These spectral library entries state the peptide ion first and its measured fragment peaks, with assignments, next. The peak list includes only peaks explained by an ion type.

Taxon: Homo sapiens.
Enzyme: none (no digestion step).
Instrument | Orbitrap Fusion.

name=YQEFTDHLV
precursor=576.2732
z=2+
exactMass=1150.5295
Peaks
    86.096 | 4 [immonium L/I]
    110.071 | 5 [immonium H]
    120.081 | 2 [immonium F]
    136.076 | 20 [immonium Y]
    275.103 | 3 [b2-NH3]
    292.130 | 8 [b2]
    354.141 | 2 [internal TDH]
    368.230 | 2 [y3]
    421.172 | 2 [b3]
    483.257 | 1 [y4]
    501.211 | 1 [internal FTDH]
    584.305 | 3 [y5]
    731.374 | 5 [y6]
    842.406 | 3 [y7-H2O]
    860.416 | 17 [y7]
    921.377 | 2 [b7]
    970.463 | 2 [y8-H2O]
    971.448 | 4 [y8-NH3]
    988.474 | 1 [y8]
    1034.462 | 4 [b8]
    1151.540 | 100 [precursor]
Probability correct: 99%

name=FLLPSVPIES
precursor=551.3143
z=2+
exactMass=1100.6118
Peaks
    84.045 | 8 [immonium E-H2O]
    86.097 | 22 [immonium L/I]
    102.056 | 14 [immonium E]
    106.051 | 33 [y1]
    120.082 | 21 [immonium F]
    167.083 | 12 [internal PS-H2O]
    183.151 | 31 [internal LP-CO]
    185.094 | 5 [internal PS]
    211.147 | 25 [internal LP]
    217.084 | 39 [y2-H2O]
    233.168 | 33 [a2]
    235.095 | 16 [y2]
    243.137 | 5 [internal IE]
    261.163 | 46 [b2]
    266.153 | 19 [internal PSV-H2O]
    280.169 | 4 [internal LPS-H2O]
    284.164 | 9 [internal PSV]
    298.179 | 2 [internal LPS]
    340.191 | 35 [internal PIE]
    374.248 | 25 [b3]
    381.218 | 3 [internal PSVP]
    397.249 | 3 [internal LPSV]
    427.224 | 9 [y4-H2O]
    445.235 | 90 [y4]
    471.303 | 7 [b4]
    494.304 | 7 [internal PSVPI]
    540.326 | 2 [b5-H2O]
    558.335 | 2 [b5]
    623.350 | 10 [internal PSVPIE]
    629.410 | 11 [a6]
    639.395 | 45 [b6-H2O]
    657.405 | 100 [b6]
    710.381 | 9 [y7-H2O]
    728.391 | 38 [y7]
    754.458 | 18 [b7]
    823.463 | 2 [y8-H2O]
    839.549 | 2 [a8]
    841.477 | 8 [y8]
    849.532 | 8 [b8-H2O]
    867.544 | 41 [b8]
    978.575 | 7 [b9-H2O]
    996.588 | 54 [b9]
Probability correct: 99%